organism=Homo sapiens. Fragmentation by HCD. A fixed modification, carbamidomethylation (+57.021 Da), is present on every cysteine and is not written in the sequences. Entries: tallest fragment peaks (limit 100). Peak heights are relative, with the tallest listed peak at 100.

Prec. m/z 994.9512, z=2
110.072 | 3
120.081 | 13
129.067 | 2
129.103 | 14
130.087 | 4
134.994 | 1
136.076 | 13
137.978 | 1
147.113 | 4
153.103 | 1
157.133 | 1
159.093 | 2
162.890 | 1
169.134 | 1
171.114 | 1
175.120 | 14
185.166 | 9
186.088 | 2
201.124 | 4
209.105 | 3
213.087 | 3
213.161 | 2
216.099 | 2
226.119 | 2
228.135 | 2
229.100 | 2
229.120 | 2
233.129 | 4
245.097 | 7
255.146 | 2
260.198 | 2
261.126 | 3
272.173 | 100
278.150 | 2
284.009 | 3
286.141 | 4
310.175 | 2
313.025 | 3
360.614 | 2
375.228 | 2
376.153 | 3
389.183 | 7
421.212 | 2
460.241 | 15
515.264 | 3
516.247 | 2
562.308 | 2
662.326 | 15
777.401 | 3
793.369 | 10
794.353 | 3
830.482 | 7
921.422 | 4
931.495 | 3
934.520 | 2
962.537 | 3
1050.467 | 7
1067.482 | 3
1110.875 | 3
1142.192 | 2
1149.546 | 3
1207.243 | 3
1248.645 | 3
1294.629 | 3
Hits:
1. QCHGGVSLVEQMFQDPR via the M+1 peak (50%)
2. Q[Deamidated]CHGGVSLVEQMFQDPR (35%)
3. something else (15%)
The extra dalton could be deamidation or an isotope peak.
Protein match: Histidine--tRNA ligase, mitochondrial (HARS2, P49590) | Protein positions: 273-289
Fragment matches for the leading candidate: imm. H (110.072); imm. F (120.081); y1 (175.120); int. LV-28 (185.166); int. SL (201.124); int. DP (213.087); int. LV (213.161); int. VE (229.120); y2-17 (255.146); y2 (272.173); y4 (515.264); y5 (662.326); y6 (793.369); y7 (921.422); y8 (1050.467); b10 (1067.482); y9 (1149.546)